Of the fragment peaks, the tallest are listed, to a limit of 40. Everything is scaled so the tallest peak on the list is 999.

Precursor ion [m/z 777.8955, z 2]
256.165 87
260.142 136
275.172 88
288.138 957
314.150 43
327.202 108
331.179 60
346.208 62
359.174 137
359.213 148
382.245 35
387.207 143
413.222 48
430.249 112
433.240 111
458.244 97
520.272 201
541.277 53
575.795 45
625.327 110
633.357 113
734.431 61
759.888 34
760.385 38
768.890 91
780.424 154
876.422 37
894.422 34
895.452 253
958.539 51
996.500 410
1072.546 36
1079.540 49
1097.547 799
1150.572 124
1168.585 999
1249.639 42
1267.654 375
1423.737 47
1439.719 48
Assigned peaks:
- y3 +AGK, 275.172
- y4 +A, 346.208
- y5 +S, 433.240
- y6 +S, 520.272
- y7 +L, 633.357
- y8 +F, 780.424
- y9 +D, 895.452
- y10 +T, 996.500
- y11 +T, 1097.547
- y12 +A, 1168.585
- y13 +V, 1267.654
- y15 +GV, 1423.737
- b3 +MGV, 288.138
- b4 +V, 387.207
- b5 +A, 458.244
- y11-H2O, 1079.540
- y12-H2O, 1150.572
- y12-H2O++, 575.795
- y13-H2O, 1249.639
- y13-H2O++, 625.327
- b6-H2O, 541.277
- a3, 260.142
- a4, 359.213
- a5, 430.249
- precursor-H2O++, 768.890
- internal GVV, 256.165
- internal GVVA, 327.202
Best hit: MGVVATTDFLSSAAGK [confident]
Monoisotopic mass: 1553.7759 Da
Mass error: +0.3 ppm
Taxon: Myxococcus xanthus
Residues the ladder does not order: G2-V3, A14-K16

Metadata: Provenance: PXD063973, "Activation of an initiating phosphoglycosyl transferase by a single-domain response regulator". The biological source of the sample is Myxococcus xanthus DK 1622. Sample details: strain: DK1622 background; material: cells. Enzyme used for proteolysis: trypsin. The fragmentation method was HCD, and the measurements were made on Orbitrap Exploris 480.